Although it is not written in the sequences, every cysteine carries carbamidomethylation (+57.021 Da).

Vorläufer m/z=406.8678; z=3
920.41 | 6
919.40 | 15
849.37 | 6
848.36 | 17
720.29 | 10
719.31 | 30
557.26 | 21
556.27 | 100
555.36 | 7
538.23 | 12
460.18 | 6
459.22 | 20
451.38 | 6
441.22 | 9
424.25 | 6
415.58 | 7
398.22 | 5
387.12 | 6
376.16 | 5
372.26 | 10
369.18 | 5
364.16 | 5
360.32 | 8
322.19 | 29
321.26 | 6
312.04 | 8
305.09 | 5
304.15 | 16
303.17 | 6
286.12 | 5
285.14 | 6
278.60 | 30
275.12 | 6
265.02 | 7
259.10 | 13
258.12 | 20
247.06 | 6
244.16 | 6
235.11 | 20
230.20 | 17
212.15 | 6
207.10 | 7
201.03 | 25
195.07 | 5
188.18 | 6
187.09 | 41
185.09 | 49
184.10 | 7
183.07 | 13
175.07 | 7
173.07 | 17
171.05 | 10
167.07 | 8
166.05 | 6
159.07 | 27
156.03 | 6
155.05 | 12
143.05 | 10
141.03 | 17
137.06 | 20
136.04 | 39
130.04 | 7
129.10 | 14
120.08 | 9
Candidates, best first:
1. LGEAEYPHHR[+10.0083] - 99%
Mods: a heavy SILAC label on R10; Chemical formula: C47[13C]6H77N13[15N]4O16; Monoisotopic mass: 1217.5817 Da; Error: -0.1 ppm; Intensity explained: 52%; Bonds covered: 8 of 9; Source protein: Protein Jade-3 (JADE3, Q92613); Position in protein: 372-381; Organism: Homo sapiens; Stretches of unproven order: L1-G2
Ions assigned:
556.27 → y4
185.09 → y1
136.04 → imm Y
278.60 → y4 2+
719.31 → y5
322.19 → y2
557.26 → y4 iso1
459.22 → y3
848.36 → y6
230.20 → y3 2+
304.15 → y2-H2O
919.40 → y7
538.23 → y4-H2O
720.29 → y5 iso1
143.05 → a2
171.05 → b2
441.22 → y3-H2O
360.32 → y5 2+
167.07 → y1-H2O
920.41 → y7 iso1
849.37 → y6 iso1

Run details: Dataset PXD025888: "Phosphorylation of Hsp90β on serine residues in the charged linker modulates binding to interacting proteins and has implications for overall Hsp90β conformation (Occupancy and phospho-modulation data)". organism=Homo sapiens. Acquisition instrument: Orbitrap Fusion. Fragment m/z values are accurate only to about 0.5.